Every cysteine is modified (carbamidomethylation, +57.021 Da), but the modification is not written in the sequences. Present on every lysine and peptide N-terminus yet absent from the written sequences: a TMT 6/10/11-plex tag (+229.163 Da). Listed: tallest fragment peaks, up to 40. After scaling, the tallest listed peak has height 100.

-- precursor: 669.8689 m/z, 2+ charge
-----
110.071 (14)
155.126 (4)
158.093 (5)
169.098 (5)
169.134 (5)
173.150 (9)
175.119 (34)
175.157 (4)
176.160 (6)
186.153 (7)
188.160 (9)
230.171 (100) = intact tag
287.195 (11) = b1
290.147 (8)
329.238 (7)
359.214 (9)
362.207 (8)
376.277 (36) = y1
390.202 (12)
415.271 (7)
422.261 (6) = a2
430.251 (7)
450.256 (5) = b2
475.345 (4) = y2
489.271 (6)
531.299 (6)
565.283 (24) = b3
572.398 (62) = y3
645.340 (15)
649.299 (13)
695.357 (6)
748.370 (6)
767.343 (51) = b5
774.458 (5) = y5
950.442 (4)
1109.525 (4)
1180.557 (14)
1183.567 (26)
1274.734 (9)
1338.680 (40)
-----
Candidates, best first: {"GYDSDPVK": "99%"}
PTMs: only the fixed ones; Formula: C54[13C]8H97N11[15N]2O19; Bond coverage: 6 of 7; Taxon: Homo sapiens

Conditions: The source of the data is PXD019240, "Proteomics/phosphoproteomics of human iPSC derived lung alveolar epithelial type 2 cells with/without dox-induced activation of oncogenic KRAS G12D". The material is from Homo sapiens. Recorded for this sample: strain: iPSC line with NKX2-1 GFP and SFTPC tdTomato reporters; material: iPSC-derived alveolar epithelial type 2 cells; genotype: doxycycline-inducible KRAS G12D in AAVS1; extract: whole proteome; tmt mix: doxycycline vs vehicle. Digestion protease: trypsin. MS used: Q Exactive HF-X. Charge deconvolution was applied to those fragments whose charge was readable.